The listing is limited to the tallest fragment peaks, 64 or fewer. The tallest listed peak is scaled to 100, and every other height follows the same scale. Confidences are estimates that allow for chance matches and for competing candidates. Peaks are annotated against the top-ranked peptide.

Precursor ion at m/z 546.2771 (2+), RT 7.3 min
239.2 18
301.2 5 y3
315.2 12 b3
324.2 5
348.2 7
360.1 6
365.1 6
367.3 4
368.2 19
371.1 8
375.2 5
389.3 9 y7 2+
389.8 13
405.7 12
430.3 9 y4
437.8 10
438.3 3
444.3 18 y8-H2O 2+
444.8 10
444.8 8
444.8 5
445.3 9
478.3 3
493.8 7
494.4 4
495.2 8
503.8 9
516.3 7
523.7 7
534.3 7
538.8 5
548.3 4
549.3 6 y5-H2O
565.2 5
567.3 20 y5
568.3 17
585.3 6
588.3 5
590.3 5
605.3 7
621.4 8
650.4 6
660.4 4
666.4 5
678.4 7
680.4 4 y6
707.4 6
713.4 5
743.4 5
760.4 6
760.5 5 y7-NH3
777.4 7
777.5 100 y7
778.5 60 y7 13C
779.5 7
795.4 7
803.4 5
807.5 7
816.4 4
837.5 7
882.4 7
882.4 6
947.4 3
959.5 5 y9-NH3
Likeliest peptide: DAQPLHEGPK
P(correct): 0.80
Also possible: none

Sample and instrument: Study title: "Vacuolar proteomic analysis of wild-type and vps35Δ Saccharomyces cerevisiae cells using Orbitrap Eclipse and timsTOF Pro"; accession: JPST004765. The material is from Saccharomyces cerevisiae. Sample conditions: strain: BY4741; material: isolated vacuoles; genotype: wild type; time: stationary phase. Proteins were subjected to digestion with trypsin. Fragment m/z values are accurate only to about 0.5.